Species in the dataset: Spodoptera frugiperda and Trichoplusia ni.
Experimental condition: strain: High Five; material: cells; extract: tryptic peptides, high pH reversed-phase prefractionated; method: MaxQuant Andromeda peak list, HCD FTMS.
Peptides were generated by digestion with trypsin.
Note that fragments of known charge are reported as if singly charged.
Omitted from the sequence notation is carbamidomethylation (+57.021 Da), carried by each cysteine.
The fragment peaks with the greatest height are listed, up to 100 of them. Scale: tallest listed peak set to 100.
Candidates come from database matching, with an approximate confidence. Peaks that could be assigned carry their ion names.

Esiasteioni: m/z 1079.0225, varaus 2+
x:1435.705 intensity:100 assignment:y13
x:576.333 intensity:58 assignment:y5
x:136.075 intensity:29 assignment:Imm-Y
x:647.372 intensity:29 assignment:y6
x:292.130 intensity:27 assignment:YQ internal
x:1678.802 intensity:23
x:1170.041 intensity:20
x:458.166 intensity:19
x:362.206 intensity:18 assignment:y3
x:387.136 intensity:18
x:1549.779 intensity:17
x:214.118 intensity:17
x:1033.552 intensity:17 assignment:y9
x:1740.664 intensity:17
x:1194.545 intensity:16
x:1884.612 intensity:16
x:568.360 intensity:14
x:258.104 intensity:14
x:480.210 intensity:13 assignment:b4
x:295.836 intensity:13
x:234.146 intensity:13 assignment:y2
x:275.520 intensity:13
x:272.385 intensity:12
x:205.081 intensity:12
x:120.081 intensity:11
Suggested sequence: TSYQEISDAECLLATIQSK, probability 90%
Modified residues: only the fixed ones
Monoisotopic mass: 2156.0307 Da
Error: -0.1 ppm
Backbone bonds with an ion: 7 of 18
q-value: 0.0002
Protein: Nesprin-1-like isoform X1 (LOC113497210, A0A7E5VVT2)
Location: 9865-9883
Precursor neutral mass: 2156.030 Da
Residues the ladder does not order: T1-Q4, E5-I6, S7-E10, C11-L13, T15-I16, S18-K19